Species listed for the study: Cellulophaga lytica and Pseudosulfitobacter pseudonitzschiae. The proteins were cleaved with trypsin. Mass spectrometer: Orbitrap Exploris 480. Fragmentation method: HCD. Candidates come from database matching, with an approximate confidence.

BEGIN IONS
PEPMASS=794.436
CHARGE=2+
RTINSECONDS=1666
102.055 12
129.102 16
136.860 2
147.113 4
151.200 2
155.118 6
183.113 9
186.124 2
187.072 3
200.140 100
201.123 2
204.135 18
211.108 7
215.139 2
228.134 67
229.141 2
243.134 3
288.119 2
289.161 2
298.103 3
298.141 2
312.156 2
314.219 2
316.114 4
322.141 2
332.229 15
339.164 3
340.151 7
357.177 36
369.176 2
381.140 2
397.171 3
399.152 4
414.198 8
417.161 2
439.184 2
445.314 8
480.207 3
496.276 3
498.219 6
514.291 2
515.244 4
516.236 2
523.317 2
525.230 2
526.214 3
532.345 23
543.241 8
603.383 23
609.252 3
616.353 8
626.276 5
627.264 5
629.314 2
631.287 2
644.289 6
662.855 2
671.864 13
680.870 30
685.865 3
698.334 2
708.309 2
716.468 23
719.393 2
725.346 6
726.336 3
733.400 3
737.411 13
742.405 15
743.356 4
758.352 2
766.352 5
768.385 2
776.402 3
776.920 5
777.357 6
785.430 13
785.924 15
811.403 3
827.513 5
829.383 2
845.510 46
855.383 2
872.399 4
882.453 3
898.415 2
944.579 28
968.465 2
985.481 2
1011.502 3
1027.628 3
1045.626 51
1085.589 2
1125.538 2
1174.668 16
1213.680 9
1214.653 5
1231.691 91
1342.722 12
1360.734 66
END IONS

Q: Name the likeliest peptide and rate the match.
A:
* NLEGETVELASLKGK (prob. 99%)

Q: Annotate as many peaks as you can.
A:
mz,ion
102.055,immonium E
129.102,y(1)-H2O
147.113,y(1)
183.113,int(TV-H2O)
186.124,y(2)-H2O
187.072,int(EG)
200.140,a(2)
201.123,int(TV)
204.135,y(2)
211.108,b(2)-NH3
215.139,int(LE-CO)
228.134,b(2)
243.134,int(LE)
288.119,int(GET)
298.103,int(EGE-H2O)
314.219,y(3)-H2O
316.114,int(EGE)
332.229,y(3)
339.164,b(3)-H2O
340.151,b(3)-NH3
357.177,b(3)
397.171,b(4)-NH3
414.198,b(4)
417.161,int(EGET)
445.314,y(4)
515.244,a(5)
523.317,y(10)^2+
525.230,b(5)-H2O
526.214,b(5)-NH3
532.345,y(5)
543.241,b(5)
603.383,y(6)
616.353,y(12)^2+
626.276,b(6)-H2O
627.264,b(6)-NH3
644.289,b(6)
671.864,y(13)-H2O^2+
680.870,y(13)^2+
716.468,y(7)
725.346,b(7)-H2O
726.336,b(7)-NH3
737.411,y(14)^2+
743.356,b(7)
785.430,parent-H2O^2+
785.924,parent-NH3^2+
845.510,y(8)
872.399,b(8)
944.579,y(9)
968.465,b(9)-NH3
985.481,b(9)
1045.626,y(10)
1125.538,b(11)-H2O
1174.668,y(11)
1213.680,y(12)-H2O
1214.653,y(12)-NH3
1231.691,y(12)
1342.722,y(13)-H2O
1360.734,y(13)